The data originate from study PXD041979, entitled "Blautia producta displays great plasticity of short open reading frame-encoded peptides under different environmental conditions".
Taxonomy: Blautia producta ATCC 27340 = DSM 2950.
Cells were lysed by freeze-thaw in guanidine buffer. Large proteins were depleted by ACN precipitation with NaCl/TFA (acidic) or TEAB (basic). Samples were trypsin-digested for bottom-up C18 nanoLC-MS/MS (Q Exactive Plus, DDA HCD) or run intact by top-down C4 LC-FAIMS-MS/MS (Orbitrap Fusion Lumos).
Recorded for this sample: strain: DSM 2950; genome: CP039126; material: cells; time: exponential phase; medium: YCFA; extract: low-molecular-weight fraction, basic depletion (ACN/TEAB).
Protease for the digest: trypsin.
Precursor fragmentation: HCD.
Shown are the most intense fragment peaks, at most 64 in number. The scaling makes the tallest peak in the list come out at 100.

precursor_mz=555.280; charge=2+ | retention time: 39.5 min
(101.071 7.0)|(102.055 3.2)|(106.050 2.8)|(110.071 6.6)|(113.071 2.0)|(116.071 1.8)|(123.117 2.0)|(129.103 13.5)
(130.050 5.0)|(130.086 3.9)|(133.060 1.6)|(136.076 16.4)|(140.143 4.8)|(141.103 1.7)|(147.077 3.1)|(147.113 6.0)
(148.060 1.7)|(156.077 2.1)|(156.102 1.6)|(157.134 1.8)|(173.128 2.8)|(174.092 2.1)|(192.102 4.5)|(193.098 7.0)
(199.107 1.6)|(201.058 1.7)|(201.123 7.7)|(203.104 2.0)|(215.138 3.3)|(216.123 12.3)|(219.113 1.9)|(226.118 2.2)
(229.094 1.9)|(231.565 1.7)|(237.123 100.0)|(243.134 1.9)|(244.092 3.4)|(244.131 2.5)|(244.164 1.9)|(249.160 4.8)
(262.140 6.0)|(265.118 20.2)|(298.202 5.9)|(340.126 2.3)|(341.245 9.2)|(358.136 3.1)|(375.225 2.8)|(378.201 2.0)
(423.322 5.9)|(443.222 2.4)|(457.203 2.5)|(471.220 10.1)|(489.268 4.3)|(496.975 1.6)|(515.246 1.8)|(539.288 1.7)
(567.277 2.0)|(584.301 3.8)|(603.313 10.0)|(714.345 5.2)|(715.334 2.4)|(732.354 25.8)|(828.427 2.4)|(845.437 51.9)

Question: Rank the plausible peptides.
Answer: TYIENNIDK (secure, 99%)

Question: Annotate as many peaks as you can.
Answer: 102.055 = Imm-E | 129.103 = y1-H2O | 130.086 = y1-NH3 | 136.076 = Imm-Y | 147.113 = y1 | 215.138 = int IE-CO | 229.094 = int NN | 237.123 = a2 | 243.134 = int IE | 244.092 = int EN | 244.131 = y2-H2O | 262.140 = y2 | 265.118 = b2 | 340.126 = int ENN-H2O | 358.136 = int ENN | 375.225 = y3 | 378.201 = b3 | 457.203 = int NNID | 471.220 = int IENN | 489.268 = y4 | 603.313 = y5 | 714.345 = y6-H2O | 715.334 = y6-NH3 | 732.354 = y6 | 845.437 = y7

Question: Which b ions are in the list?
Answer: b2 and b3.